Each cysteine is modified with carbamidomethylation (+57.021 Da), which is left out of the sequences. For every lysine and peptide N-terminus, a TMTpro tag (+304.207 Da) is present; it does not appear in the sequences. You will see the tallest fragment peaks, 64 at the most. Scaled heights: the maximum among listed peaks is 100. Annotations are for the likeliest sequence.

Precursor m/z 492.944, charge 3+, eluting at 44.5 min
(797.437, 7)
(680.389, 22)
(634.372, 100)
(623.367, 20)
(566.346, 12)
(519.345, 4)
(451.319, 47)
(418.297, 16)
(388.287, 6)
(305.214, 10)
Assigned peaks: 305.21 is intact tag, 418.30 is b1, 451.32 is y1, 519.35 is b2, 566.35 is y2, 623.37 is y3, 634.37 is b3, 680.39 is y4, 797.44 is b4
Hits:
- ITDYGGDK - 99%
PTMs: only the fixed ones
Matched intensity: 98%
Bonds covered: 7 of 7
Protein match: U5 small nuclear ribonucleoprotein 200 kDa helicase (SNRNP200, O75643)
Residues: 179-186
Observed mass: 1475.810 Da
Order not fixed by the main ion series: none

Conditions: Sample source (organism): Homo sapiens. Sample conditions: run type: fraction series; extract: whole proteome (no phospho-enrichment); tmt channels: vehicle (DMSO) or ALK inhibitor (AL1), monoculture or coculture with fibroblasts, 4 replicates each; fraction: 13. Protein cleavage by trypsin. Spectrometer: Q Exactive.